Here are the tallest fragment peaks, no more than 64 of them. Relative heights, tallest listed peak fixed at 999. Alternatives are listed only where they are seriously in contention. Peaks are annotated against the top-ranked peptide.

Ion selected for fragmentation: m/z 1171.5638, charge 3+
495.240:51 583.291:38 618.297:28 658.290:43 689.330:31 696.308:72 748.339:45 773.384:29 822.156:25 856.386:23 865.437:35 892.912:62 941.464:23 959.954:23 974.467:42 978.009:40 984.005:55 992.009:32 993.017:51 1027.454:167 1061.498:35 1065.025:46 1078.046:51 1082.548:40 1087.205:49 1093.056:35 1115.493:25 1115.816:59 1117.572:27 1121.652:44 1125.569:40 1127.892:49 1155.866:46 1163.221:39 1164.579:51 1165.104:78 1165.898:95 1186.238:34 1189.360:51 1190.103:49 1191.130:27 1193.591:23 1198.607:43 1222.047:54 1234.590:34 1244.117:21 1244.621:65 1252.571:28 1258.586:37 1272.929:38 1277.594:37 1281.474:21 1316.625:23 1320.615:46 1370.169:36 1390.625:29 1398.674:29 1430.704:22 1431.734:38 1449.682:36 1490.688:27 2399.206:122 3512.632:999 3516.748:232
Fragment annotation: [(696.308, "y6"), (1027.454, "y9"), (1277.594, "y25++"), (773.384, "b7"), (1117.572, "b11"), (1430.704, "b15"), (2399.206, "b24"), (748.339, "y14-NH3++"), (941.464, "b9-H2O"), (1165.898, "p-NH3+++")]
Rank 1: IFPANETSVSAGQGAWLGTIQAQASPYAMAESMK
Estimated confidence: low

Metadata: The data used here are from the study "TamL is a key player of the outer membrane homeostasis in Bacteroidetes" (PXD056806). The sample is from Flavobacterium johnsoniae. Sample conditions: medium: CYE medium. The proteins had been digested by trypsin. Source instrument: timsTOF Pro.